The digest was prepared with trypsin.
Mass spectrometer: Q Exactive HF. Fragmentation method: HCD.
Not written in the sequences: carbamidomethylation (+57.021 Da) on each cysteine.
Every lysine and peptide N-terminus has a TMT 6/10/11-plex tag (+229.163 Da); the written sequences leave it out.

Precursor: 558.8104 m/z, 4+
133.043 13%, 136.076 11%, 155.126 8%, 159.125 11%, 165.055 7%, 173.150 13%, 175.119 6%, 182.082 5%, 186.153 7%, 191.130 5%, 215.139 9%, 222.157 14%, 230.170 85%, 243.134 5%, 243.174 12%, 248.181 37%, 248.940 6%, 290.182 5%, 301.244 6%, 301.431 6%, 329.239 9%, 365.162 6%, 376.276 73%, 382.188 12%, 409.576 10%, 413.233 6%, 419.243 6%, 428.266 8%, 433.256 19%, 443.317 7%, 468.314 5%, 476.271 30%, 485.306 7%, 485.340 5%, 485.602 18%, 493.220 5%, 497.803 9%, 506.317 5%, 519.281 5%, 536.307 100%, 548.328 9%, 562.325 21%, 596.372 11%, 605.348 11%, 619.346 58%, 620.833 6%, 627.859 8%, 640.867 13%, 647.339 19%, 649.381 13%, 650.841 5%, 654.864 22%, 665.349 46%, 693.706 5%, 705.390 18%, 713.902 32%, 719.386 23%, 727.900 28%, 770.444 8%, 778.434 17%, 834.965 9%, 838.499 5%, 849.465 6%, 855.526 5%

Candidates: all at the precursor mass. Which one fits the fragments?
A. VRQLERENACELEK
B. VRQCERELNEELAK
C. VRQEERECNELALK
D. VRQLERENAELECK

Selected: D, VRQLERENAELECK. Count the b and y ions that match: 8 for A, 5 for B, 4 for C and 13 for D.

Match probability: 99%
Labelled peaks: 133.043 -> imm. C(cam); 215.139 -> LE-28 internal; 230.170 -> cleaved tag; 243.134 -> LE internal; 243.174 -> b2^2; 301.244 -> a1; 329.239 -> b1; 376.276 -> y1; 428.266 -> b5^2; 468.314 -> b2-17; 485.340 -> b2; 485.602 -> b10^3; 497.803 -> b6-17^2; 506.317 -> b6^2; 519.281 -> y2-17; 536.307 -> y2; 562.325 -> b7-17^2; 596.372 -> b3-17; 619.346 -> b8-17^2; 627.859 -> b8^2; 647.339 -> y3-18; 654.864 -> b9-17^2; 665.349 -> y3; 719.386 -> b10-17^2; 727.900 -> b10^2; 778.434 -> y4; 838.499 -> b5-17; 855.526 -> b5